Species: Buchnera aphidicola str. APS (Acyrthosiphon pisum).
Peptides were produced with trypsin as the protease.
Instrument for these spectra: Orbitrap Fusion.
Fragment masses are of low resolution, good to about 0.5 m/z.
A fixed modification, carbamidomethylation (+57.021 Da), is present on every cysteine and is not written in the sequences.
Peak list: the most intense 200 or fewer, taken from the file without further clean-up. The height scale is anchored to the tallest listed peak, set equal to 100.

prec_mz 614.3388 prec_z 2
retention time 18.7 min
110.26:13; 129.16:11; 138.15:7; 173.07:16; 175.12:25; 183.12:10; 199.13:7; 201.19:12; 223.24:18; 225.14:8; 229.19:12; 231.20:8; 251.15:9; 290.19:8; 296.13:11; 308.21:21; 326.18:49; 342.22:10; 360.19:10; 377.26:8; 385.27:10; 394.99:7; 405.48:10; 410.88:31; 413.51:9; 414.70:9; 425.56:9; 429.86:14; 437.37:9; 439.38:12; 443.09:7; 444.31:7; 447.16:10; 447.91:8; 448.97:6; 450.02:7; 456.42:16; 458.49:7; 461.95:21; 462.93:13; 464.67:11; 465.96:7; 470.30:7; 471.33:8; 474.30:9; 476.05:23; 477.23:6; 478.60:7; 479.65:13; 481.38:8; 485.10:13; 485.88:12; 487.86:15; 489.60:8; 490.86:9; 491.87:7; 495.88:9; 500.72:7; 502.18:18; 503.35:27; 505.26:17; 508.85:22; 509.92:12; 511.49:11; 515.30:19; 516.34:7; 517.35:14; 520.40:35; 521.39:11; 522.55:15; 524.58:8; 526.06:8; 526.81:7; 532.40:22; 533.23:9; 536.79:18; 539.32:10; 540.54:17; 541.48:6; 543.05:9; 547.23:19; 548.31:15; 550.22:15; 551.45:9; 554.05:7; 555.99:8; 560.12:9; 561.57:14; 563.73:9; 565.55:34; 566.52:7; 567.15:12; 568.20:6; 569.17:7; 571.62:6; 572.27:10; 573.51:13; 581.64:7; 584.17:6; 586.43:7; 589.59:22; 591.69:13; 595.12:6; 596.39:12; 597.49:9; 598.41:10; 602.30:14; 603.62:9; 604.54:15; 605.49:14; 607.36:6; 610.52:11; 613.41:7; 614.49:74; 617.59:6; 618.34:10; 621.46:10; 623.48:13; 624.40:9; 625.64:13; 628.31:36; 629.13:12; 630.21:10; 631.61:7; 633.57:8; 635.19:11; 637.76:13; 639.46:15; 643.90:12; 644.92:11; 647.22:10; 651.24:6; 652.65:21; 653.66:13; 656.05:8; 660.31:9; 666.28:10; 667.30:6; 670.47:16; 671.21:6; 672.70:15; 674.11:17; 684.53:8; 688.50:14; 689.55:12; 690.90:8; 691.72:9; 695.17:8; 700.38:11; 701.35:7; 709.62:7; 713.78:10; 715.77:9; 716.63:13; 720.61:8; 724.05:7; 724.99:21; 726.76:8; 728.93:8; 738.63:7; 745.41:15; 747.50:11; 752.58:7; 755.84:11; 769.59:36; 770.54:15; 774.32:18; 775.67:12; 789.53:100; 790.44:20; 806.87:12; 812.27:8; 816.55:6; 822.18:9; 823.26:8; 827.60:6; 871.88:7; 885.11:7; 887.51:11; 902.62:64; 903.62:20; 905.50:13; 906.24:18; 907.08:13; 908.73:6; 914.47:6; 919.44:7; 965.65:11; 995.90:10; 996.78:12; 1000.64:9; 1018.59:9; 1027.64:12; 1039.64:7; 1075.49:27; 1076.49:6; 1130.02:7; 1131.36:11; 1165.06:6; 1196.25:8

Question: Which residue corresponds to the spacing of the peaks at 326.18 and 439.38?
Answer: Measured gap 113.20 versus residue mass 113.08: a match to leucine or isoleucine (L/I).

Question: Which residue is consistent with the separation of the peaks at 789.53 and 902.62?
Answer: A gap of 113.09 fits leucine or isoleucine (L/I), residue mass 113.08.

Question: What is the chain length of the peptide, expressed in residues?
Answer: 11 residues in total.

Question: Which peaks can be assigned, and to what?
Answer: 175.12 (y1 +R), 290.19 (y2 +D), 377.26 (y3 +S), 688.50 (y6 +VIV), 789.53 (y7 +T), 902.62 (y8 +I), 1039.64 (y9 +H), 520.40 (y9^2+), 326.18 (b3 +TSH), 439.38 (b4 +I), 639.46 (b6 +TV), 752.58 (b7 +I), 360.19 (y3-NH3), 670.47 (y6-H2O), 308.21 (b3-H2O), 790.44 (y7 isotope), 903.62 (y8 isotope)

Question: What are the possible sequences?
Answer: {"TSHITVIVSDR": "99%"}

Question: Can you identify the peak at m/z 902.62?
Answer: The peak at m/z 902.62 comes from y8, that is, the last 8 residues (ITVIVSDR), charge 1+.

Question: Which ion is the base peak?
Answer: m/z 789.53: y7, the last 7 residues (TVIVSDR), charge 1+.